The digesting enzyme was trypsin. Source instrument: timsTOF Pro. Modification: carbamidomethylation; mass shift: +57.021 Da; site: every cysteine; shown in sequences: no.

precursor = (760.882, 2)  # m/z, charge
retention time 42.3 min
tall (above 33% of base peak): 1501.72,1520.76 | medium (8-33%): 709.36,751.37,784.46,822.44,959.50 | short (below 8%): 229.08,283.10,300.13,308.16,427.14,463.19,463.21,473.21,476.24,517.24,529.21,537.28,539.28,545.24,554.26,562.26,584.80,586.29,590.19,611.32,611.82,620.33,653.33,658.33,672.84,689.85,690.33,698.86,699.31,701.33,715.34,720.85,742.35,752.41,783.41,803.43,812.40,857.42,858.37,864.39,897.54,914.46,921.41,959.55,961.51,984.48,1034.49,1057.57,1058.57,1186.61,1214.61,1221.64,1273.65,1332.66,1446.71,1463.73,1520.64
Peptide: GNQYVHLTATFGGR (prob. 99%)
Modified residues: none
Formula: C67H101N21O20
Observed mass: 1519.749 Da
Annotation:
300.13: b3
463.19: b4
537.28: y5
545.24: b5-NH3
562.26: b5
611.32: y11^2
611.82: y11^2 13C
699.31: b6
709.36: y7
812.40: b7
822.44: y8
959.50: y9
984.48: b9
1058.57: y10
1214.61: b11-H2O
1221.64: y11
1332.66: y12-NH3
1446.71: y13-NH3
1463.73: y13
1520.76: parent